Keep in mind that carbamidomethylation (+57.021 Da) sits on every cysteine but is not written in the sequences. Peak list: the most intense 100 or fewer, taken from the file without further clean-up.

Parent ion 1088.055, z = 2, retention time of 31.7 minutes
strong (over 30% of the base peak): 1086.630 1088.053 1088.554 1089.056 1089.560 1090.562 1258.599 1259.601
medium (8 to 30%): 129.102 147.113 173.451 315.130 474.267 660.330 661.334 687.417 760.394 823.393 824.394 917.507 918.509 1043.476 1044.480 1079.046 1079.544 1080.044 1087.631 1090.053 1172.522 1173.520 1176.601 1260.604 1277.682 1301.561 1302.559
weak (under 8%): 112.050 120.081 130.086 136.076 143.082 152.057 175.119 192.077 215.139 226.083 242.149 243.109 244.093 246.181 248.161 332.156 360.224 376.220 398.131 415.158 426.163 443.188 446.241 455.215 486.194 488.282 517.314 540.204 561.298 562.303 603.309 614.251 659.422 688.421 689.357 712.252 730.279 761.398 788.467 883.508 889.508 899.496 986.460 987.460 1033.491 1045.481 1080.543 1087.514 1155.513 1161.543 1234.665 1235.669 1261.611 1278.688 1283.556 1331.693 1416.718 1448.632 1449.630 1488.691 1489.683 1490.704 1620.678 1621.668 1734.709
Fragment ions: 120.081 = imm(F), 129.102 = y1-18, 130.086 = y1-17, 147.113 = y1, 242.149 = internal LGA, 248.161 = y2, 315.130 = internal DAQ, 376.220 = y3, 517.314 = b5, 561.298 = y5, 659.422 = a7, 687.417 = b7, 688.421 = b7 isotope, 689.357 = y6, 760.394 = y7, 761.398 = y7 isotope, 788.467 = b8, 889.508 = a9, 899.496 = b9-18, 917.507 = b9, 918.509 = b9 isotope, 1033.491 = y10, 1079.046 = precursor-18^2, 1079.544 = precursor-18^2 isotope, 1080.044 = precursor-18^2 2nd isotope, 1080.543 = precursor-18^2 3rd isotope, 1088.053 = precursor^2, 1088.554 = precursor^2 isotope, 1089.056 = precursor^2 2nd isotope, 1089.560 = precursor^2 3rd isotope, 1161.543 = y12, 1258.599 = y13, 1259.601 = y13 isotope, 1260.604 = y13 2nd isotope, 1261.611 = y13 3rd isotope, 1488.691 = y15, 1489.683 = y15 isotope
Hits:
1. KLGAFGLTEPGAGTDAQGQQTK (confidence 99%)
Modified residues: none; Monoisotopic mass: 2174.0968 Da; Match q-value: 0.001; Termini: one end was not made by the enzyme; Order not fixed by the main ion series: K1-F5, G6-L7, G11-A12, G13-D15, G18-Q19

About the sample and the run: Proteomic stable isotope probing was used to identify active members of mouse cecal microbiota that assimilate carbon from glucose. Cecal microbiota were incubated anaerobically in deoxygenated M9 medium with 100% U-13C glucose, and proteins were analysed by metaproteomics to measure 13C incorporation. The enzyme used for digestion was trypsin. The mass spectrometer used was Orbitrap Fusion Lumos, with HCD as the fragmentation method.